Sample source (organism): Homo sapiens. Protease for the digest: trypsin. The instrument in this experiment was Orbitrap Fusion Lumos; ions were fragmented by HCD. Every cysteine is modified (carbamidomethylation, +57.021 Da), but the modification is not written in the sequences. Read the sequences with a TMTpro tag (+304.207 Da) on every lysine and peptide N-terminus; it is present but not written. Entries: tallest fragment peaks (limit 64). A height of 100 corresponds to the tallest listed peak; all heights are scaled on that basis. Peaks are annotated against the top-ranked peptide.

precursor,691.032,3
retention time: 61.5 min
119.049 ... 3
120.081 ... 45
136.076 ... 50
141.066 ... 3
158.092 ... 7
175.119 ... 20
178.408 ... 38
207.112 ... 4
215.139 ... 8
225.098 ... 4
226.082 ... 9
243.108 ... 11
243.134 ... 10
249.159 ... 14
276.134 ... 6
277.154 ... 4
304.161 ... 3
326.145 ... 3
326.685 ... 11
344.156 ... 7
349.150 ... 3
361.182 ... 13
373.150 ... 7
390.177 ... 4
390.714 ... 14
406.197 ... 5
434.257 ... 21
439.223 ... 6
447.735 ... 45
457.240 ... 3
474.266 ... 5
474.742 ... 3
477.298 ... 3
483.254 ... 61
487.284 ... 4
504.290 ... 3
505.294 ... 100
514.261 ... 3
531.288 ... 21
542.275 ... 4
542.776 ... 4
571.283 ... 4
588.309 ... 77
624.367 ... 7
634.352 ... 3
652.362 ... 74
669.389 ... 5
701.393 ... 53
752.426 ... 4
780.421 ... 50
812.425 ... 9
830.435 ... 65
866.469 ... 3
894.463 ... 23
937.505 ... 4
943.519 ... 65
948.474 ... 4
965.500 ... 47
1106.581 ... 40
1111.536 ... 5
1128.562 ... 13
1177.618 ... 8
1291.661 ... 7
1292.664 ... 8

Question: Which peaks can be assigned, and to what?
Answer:
505.294,b2
588.309,y6
652.362,b3
830.435,y8
943.519,y9
701.393,y7
780.421,b4
136.076,imm(Y)
965.500,b6
120.081,imm(F)
1106.581,y10
894.463,b5
434.257,b1
531.288,y5
175.119,y1
249.159,YL-28 internal
1128.562,b7
361.182,y3
243.108,QN internal
243.134,LE internal
812.425,y8-18
1177.618,y11
1292.664,y12 isotope
215.139,LE-28 internal
344.156,y3-17
158.092,y1-17
1291.661,y12
624.367,a3
276.134,FQ internal
474.266,y4
406.197,YLE internal
1111.536,b7-17
277.154,YL internal
937.505,a6
752.426,a4
487.284,b2-18
571.283,y6-17
948.474,b6-17
390.177,FQN internal
477.298,a2
304.161,y2
634.352,b3-18
866.469,a5
514.261,y5-17
349.150,NAY internal
457.240,y4-17

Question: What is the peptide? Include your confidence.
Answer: EAFQNAYLELGGLGER
Estimated confidence: high, 99%

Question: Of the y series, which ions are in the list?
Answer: y1, y2, y3, y4, y5, y6, y7, y8, y9, y10, y11 and y12.

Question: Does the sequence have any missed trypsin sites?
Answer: Missed cleavages: none.

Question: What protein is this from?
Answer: Sodium/potassium-transporting ATPase subunit alpha-3 (ATP1A3, P13637), residues 526 to 541; it is shared, with other genes numbering 1.